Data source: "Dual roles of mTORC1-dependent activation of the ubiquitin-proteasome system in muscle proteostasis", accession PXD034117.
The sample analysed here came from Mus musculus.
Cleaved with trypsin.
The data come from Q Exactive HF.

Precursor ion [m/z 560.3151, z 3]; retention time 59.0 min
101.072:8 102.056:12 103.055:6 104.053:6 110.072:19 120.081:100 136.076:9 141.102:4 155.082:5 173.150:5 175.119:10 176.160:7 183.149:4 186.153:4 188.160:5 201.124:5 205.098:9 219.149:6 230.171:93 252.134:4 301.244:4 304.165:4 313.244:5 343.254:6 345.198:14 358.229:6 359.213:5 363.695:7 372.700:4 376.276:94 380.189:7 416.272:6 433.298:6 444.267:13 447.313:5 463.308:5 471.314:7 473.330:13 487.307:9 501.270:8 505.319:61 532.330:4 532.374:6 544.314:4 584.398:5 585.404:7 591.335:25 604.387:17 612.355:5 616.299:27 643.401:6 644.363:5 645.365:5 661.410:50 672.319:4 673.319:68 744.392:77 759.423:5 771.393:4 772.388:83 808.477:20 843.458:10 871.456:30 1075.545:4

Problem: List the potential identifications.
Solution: (+229.16)-DVFPAQMEGVK(+229.16) [firm, 99%]

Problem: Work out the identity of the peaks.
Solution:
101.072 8 Imm-Q
102.056 12 Imm-E
103.055 6 n/a
104.053 6 Imm-M
110.072 19 n/a
120.081 100 Imm-F
136.076 9 n/a
141.102 4 n/a
155.082 5 n/a
173.150 5 n/a
175.119 10 n/a
176.160 7 n/a
183.149 4 n/a
186.153 4 n/a
188.160 5 n/a
201.124 5 n/a
205.098 9 n/a
219.149 6 n/a
230.171 93 intact tag
252.134 4 n/a
301.244 4 n/a
304.165 4 n/a
313.244 5 n/a
343.254 6 n/a
345.198 14 b1
358.229 6 n/a
359.213 5 n/a
363.695 7 n/a
372.700 4 n/a
376.276 94 y1
380.189 7 n/a
416.272 6 a2
433.298 6 n/a
444.267 13 b2
447.313 5 n/a
463.308 5 n/a
471.314 7 n/a
473.330 13 n/a
487.307 9 n/a
501.270 8 n/a
505.319 61 n/a
532.330 4 n/a
532.374 6 n/a
544.314 4 n/a
584.398 5 n/a
585.404 7 n/a
591.335 25 b3
604.387 17 n/a
612.355 5 n/a
616.299 27 n/a
643.401 6 y4-H2O
644.363 5 n/a
645.365 5 n/a
661.410 50 y4
672.319 4 n/a
673.319 68 n/a
744.392 77 n/a
759.423 5 b5
771.393 4 n/a
772.388 83 n/a
808.477 20 n/a
843.458 10 n/a
871.456 30 n/a
1075.545 4 n/a

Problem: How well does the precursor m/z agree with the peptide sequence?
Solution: The error is +4.1 ppm, given a calculated m/z of 560.3128.

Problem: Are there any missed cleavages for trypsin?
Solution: None were missed.

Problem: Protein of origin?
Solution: Mitochondrial import receptor subunit TOM40B (Tomm40l, Q9CZR3), residues 39 to 49.

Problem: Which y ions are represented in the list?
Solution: y1 and y4.